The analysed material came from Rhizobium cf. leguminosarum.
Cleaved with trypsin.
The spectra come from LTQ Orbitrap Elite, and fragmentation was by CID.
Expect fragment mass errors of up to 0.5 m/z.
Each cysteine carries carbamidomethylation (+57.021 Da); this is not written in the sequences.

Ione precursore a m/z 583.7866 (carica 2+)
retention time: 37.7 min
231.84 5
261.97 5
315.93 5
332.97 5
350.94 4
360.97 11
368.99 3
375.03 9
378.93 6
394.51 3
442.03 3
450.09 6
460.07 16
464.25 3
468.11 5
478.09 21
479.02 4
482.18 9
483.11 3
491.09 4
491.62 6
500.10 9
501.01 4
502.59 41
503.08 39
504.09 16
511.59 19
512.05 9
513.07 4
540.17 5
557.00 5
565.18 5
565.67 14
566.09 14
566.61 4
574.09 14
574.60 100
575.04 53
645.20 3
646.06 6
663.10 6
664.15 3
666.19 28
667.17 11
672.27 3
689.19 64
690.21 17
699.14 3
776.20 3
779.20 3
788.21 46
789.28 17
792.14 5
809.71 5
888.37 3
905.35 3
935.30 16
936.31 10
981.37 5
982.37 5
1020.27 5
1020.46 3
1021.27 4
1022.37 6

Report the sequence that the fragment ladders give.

With a charge of 2+, the precursor at m/z 583.7866 amounts to 1165.559 Da as a neutral molecule.

y series, read from the C-terminus, beginning at water plus a proton (19.018):
y2 261.97: +242.95 = a gap consistent with D + K/Q, or E + N, or G + W, or R + S
y3 375.03: +113.06 = L/I
y4 504.09: +129.06 = E
y6 689.19: +185.10 = a gap consistent with A + N, or G + K/Q
y7 788.21: +99.02 = V
y8 935.30: +147.09 = F
y9 1022.37: +87.07 = S
Between the last y ion and the whole peptide (MH+): 144.20 = a gap consistent with G + S

b ladder as read from the N-terminus, with a proton (1.007) as the base:
b? 231.84: +230.83 = a gap consistent with A + C(+57.02)
b? 378.93: +147.09 = F
b? 478.09: +99.16 = V
b? 663.10: +185.01 = a gap consistent with A + N, or G + K/Q
b? 792.14: +129.04 = E
b? 905.35: +113.21 = L/I
b? 1020.27: +114.92 = D
MH+ - H2O - last b ion: 128.29 = K/Q

That gives [144.20 Da]SFV[185.01 Da]ELD(K/Q); these steps do not settle the rest. I and L are not distinguished.

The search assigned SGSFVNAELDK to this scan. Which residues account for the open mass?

The gap of 144.20 is SG, calculated 144.053.
The gap of 185.01 is NA, calculated 185.080.
Calculated mass 1165.562 Da; observed 1165.559 Da.

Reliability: firm
Peak labels: 231.84 b3, 261.97 y2, 350.94 a4, 360.97 b4-H2O, 375.03 y3, 378.93 b4, 394.51 y7²⁺, 450.09 a5, 460.07 b5-H2O, 468.11 y8²⁺, 478.09 b5, 479.02 b5 isotope, 502.59 y9-H2O²⁺, 504.09 y4, 511.59 y9²⁺, 540.17 y10²⁺, 574.09 b6-H2O, 574.60 precursor-H2O²⁺, 645.20 b7-H2O, 646.06 b7-NH3, 663.10 b7, 664.15 b7 isotope, 689.19 y6, 690.21 y6 isotope, 788.21 y7, 789.28 y7 isotope, 792.14 b8, 905.35 b9, 935.30 y8, 936.31 y8 isotope, 1020.27 b10, 1022.37 y9